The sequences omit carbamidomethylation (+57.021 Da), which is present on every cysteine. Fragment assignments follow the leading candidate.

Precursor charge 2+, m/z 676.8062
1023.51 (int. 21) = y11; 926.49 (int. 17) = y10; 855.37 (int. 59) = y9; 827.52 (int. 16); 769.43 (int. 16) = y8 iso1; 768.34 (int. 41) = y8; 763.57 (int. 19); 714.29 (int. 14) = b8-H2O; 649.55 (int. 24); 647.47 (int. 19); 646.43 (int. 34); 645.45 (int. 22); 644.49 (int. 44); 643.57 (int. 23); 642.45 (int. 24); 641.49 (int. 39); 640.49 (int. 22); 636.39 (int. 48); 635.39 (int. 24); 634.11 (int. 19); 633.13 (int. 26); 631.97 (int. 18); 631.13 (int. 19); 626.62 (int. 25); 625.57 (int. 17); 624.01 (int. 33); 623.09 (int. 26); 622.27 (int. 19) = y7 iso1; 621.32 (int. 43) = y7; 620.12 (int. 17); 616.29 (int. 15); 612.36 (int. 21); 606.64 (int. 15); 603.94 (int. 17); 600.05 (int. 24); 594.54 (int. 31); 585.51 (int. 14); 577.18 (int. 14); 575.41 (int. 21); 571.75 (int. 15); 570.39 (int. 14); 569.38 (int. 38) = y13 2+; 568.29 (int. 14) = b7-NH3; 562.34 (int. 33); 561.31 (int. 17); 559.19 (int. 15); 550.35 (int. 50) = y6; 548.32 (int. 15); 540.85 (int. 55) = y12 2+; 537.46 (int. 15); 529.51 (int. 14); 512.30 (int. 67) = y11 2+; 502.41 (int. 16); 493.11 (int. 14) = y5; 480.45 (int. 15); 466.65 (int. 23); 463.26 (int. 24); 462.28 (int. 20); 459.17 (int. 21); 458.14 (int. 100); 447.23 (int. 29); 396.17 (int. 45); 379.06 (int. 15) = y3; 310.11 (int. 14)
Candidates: {"TNGGPASM(+15.99)AGGGGFR": "high"}
Modified residues: oxidation on M8
Theoretical neutral mass: 1351.5939 Da
Precursor mass error: +2.9 ppm
Share of listed intensity explained: 29%
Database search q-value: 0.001
Measured neutral mass: 1351.598 Da
Stretches of unproven order: T1-N2, G13-R15

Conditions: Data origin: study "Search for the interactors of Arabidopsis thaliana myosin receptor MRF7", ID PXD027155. The specimen is from Arabidopsis thaliana. Sample details: strain: Col-0; material: whole seedlings; genotype: overexpression of GFP-MRF7; treatment: GFP-Trap pull-down; time: 2 weeks; medium: half-strength MS agar; extract: GFP-Trap co-immunoprecipitate, in-gel trypsin digest. The proteins had been digested by trypsin. These are CID spectra acquired on LTQ Orbitrap Velos. Fragment m/z values are accurate only to about 0.5.